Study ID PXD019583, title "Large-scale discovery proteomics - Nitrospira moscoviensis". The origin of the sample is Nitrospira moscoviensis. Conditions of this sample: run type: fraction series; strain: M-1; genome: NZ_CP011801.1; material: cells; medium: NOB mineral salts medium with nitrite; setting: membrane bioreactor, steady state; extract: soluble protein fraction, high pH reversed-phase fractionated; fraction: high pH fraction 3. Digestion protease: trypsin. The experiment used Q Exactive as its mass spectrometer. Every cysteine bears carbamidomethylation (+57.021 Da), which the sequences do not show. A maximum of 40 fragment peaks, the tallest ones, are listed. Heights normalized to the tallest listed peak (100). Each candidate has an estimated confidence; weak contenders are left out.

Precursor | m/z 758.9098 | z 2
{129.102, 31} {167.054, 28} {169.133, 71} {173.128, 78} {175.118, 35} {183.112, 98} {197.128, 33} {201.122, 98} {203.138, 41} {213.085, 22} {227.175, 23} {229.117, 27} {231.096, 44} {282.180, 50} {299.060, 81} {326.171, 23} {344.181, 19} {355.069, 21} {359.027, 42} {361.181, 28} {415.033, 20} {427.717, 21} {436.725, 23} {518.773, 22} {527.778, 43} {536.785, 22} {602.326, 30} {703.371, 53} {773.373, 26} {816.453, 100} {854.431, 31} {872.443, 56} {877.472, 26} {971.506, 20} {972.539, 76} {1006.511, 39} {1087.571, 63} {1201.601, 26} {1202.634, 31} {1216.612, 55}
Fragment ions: y2 +LA 203.138, b9 773.373, b10 +V 872.443, b10^2 436.725, b11 +V 971.506, b12^2 +T 536.785, b13 +E 1201.601, b10-H2O 854.431, b10-H2O^2 427.717, b12-H2O^2 527.778
Possible peptides:
1) EGGKTVGSGVVTEILA (90%)
PTMs: none
Elemental formula: C65H113N17O24
Calculated mass: 1515.8144 Da
Precursor mass error: -6.2 ppm
Source protein: Elongation factor Tu (tufB, A0A0K2G9S8)
Organism: Nitrospira moscoviensis
Precursor neutral mass: 1515.805 Da